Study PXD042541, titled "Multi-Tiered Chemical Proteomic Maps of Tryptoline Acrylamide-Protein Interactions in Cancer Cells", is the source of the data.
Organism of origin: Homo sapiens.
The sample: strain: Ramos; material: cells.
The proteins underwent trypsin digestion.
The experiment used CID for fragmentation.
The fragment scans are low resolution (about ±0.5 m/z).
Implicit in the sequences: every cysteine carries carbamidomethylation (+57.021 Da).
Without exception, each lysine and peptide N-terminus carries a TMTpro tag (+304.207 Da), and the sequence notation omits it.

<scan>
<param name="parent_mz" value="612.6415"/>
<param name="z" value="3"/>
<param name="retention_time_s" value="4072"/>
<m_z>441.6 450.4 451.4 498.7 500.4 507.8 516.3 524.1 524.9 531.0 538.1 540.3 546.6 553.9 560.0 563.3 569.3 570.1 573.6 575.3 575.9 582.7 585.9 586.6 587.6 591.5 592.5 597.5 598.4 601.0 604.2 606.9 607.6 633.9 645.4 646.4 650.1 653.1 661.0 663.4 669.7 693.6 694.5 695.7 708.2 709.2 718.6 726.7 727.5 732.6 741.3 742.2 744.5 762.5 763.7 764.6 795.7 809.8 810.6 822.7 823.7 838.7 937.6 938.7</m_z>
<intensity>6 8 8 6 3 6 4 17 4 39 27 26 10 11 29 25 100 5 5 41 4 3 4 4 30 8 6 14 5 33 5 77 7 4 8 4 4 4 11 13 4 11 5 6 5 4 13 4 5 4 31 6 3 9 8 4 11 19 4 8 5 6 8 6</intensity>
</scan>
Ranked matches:
1) QIFEDHVFCHSL (very strong, 99%)
PTMs: only the fixed ones | Molecular formula: C77[13C]7H123N19[15N]2O23S | Calculated monoisotopic mass: 1834.8997 Da | Mass error: +1.6 ppm | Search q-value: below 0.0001 | Organism: Homo sapiens | Precursor neutral mass: 1834.903 Da
Matched peaks: 450.4 y7^2+; 516.3 y4; 538.1 b6^2+; 540.3 b10^3+; 546.6 b2; 569.3 b11^3+; 587.6 b7^2+; 606.9 precursor-18^3+; 645.4 y5-18; 646.4 y5-18 13C; 661.0 b8^2+; 663.4 y5; 693.6 b3; 694.5 b3 13C; 741.3 b9^2+; 762.5 y6; 809.8 b10^2+; 822.7 b4; 823.7 b4 13C; 937.6 b5; 938.7 b5 13C